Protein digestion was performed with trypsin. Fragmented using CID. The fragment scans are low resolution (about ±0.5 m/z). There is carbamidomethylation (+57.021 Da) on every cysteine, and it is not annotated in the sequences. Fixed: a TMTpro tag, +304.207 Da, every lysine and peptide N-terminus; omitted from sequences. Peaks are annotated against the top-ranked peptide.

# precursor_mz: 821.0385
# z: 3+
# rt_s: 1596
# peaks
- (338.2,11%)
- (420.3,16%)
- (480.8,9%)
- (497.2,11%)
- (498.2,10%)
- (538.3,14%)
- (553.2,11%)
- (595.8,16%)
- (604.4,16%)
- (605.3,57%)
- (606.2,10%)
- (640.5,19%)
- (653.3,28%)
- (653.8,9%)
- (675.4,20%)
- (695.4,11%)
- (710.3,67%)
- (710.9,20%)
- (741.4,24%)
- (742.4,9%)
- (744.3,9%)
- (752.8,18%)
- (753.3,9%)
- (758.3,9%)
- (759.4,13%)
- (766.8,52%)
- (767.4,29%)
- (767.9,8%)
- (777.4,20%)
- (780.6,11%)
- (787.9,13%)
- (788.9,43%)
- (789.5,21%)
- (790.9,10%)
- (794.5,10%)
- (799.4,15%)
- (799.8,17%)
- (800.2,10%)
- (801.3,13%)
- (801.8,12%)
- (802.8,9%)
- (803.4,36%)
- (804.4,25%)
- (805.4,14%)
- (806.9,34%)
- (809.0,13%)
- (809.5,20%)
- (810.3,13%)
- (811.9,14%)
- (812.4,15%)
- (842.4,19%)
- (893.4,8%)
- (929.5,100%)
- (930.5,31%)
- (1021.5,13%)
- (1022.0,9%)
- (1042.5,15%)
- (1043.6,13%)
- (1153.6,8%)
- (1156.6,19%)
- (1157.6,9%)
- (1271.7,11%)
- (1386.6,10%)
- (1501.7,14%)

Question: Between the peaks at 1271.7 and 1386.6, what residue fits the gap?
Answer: That is a gap of 114.9, so it matches aspartate (D) (residue mass 115.0).

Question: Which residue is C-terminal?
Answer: That is arginine (R).

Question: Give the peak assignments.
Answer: 553.2 [y5]; 640.5 [y6 +S]; 741.4 [y7 +T]; 842.4 [y8 +T]; 929.5 [y9 +S]; 1042.5 [y10 +I]; 1156.6 [y11 +N]; 1271.7 [y12 +D]; 1386.6 [y13 +D]; 1501.7 [y14 +D]; 1021.5 [y19++]; 420.3 [b1 +D]; 695.4 [b4 +STS]; 480.8 [b6++ +QH]; 538.3 [b7++ +D]; 595.8 [b8++ +D]; 653.3 [b9++ +D]; 710.3 [b10++ +N]; 766.8 [b11++ +I]; 742.4 [y7 M+1]; 930.5 [y9 M+1]; 1157.6 [y11 M+1]

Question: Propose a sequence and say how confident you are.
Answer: DSTSQHDDDNISTTSGFSSR (prob. 99%)

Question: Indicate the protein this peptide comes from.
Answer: Nuclear pore complex protein Nup153 (NUP153, P49790), residues 171 to 190.